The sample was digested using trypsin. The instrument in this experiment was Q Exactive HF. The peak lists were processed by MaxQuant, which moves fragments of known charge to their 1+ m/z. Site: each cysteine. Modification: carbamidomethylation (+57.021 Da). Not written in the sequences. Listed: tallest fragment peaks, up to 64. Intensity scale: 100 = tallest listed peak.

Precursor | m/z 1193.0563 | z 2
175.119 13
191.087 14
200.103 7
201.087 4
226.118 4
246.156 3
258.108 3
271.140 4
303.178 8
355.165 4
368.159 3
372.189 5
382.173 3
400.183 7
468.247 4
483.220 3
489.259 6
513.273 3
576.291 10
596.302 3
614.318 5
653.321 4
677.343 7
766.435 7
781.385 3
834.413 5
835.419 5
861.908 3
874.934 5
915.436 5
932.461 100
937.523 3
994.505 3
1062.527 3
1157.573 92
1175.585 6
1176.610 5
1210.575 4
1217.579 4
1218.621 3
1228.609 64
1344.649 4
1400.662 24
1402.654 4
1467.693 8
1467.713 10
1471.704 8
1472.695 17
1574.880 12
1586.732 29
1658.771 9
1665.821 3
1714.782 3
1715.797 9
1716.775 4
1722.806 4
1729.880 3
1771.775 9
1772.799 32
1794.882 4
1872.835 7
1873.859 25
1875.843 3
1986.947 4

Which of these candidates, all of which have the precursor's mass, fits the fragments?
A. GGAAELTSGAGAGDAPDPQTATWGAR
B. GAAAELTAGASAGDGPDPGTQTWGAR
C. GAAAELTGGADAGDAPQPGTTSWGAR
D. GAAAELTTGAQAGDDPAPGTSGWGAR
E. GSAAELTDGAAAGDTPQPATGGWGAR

Which one? C, GAAAELTGGADAGDAPQPGTTSWGAR.

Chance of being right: 99%
Ion assignments: 175.119: y1, 200.103: b3, 201.087: internal-AE, 226.118: internal-PQ, 246.156: y2, 258.108: internal-ADA, 271.140: b4, 303.178: y3, 372.189: a5, 382.173: b5-H2O, 400.183: b5, 489.259: y4, 513.273: b6, 576.291: y5, 596.302: b7-H2O, 614.318: b7, 653.321: b8-H2O, 677.343: y6, 781.385: b10-H2O, 835.419: y8, 915.436: y9-NH3, 932.461: y9, 1157.573: y11, 1228.609: y12, 1400.662: y14, 1471.704: y15, 1586.732: y16, 1714.782: y18, 1771.775: y19, 1872.835: y20